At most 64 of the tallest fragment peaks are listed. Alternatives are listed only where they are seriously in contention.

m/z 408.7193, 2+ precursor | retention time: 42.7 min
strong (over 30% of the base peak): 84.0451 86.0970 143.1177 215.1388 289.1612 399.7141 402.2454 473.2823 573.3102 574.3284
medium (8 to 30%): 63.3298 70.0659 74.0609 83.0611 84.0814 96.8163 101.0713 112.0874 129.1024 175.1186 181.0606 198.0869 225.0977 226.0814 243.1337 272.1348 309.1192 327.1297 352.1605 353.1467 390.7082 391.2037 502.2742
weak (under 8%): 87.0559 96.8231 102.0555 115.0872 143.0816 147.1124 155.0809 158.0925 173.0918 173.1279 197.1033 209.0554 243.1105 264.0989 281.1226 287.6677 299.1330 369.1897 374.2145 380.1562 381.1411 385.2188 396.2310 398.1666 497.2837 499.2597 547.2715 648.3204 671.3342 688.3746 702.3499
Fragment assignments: 399.7141 = p-H2O++, 86.0970 = L/I immonium, 402.2454 = y3, 289.1612 = y2, 473.2823 = y4, 574.3284 = y5, 84.0451 = Q-NH3 immonium, 175.1186 = y1, 101.0713 = a1, 327.1297 = b3-NH3, 225.0977 = b2-H2O, 226.0814 = b2-NH3, 74.0609 = T immonium, 272.1348 = y2-NH3, 112.0874 = R-NH3 immonium, 688.3746 = y6, 243.1105 = b2, 173.0918 = internal-TA, 398.1666 = b4-NH3, 287.6677 = y5++, 158.0925 = y1-NH3, 385.2188 = y3-NH3, 87.0559 = N immonium, 155.0809 = internal-TA-H2O
Peptide call: QNTAINR [99%]
Modifications: none
Calculated monoisotopic mass: 815.4250 Da
Precursor mass error: -1.1 ppm
Matched intensity: 57%
Backbone bonds with an ion: 6 of 6
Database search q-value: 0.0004
Precursor neutral mass: 815.424 Da
Residues whose order the peaks leave open: none

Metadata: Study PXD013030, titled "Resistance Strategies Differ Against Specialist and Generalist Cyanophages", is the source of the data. Conditions of this sample: organism: Synechococcus; treatment: uninfected. Proteins were digested with trypsin. Mass spectrometer Q Exactive, fragmentation HCD.